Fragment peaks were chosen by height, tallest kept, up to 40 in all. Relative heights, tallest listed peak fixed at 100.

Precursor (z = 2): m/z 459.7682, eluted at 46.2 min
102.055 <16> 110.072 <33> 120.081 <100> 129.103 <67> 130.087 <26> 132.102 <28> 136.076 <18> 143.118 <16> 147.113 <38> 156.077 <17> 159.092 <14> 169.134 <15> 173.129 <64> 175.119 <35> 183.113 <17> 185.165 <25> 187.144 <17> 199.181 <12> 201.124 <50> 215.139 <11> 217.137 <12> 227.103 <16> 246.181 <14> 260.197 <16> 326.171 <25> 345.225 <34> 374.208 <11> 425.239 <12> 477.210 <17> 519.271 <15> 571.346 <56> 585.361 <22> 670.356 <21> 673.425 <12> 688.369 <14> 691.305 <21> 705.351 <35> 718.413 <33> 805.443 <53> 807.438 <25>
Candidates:
1) ISFPEVVK (prob. 0.99)
Monoisotopic mass: 917.5222 Da
Mass error: -0.4 ppm
Share of listed intensity explained: 54%
Source protein: Interferon-induced helicase C domain-containing protein 1 (Ifih1, Q8R5F7)
Residues whose order the peaks leave open: P4-V6
Fragment annotation:
147.113  y1
246.181  y2
571.346  y5
718.413  y6
805.443  y7
201.124  b2
129.103  y1-H2O
130.087  y1-NH3
183.113  b2-H2O
173.129  a2
227.103  internal PE
326.171  internal PEV
425.239  internal PEVV
102.055  imm E
120.081  imm F

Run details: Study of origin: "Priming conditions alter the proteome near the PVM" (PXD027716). Organism: Mus musculus. Methanol-fixed infected cells (2 h post-infection) stained for GBP2 and T. gondii; AutoSTOMP 2-photon photo-biotinylation of target regions; urea/SDS lysis, streptavidin bead enrichment, SDS elution, trypsin digestion; label-free LC-MS/MS on Q Exactive HF. The sample: strain: T. gondii ME49 expressing GFP and luciferase; material: bone marrow-derived dendritic cells; treatment: Toxoplasma gondii infection; time: 2 h post-infection. Peptides were produced with trypsin as the protease. Instrument: Q Exactive HF (fragmentation by HCD).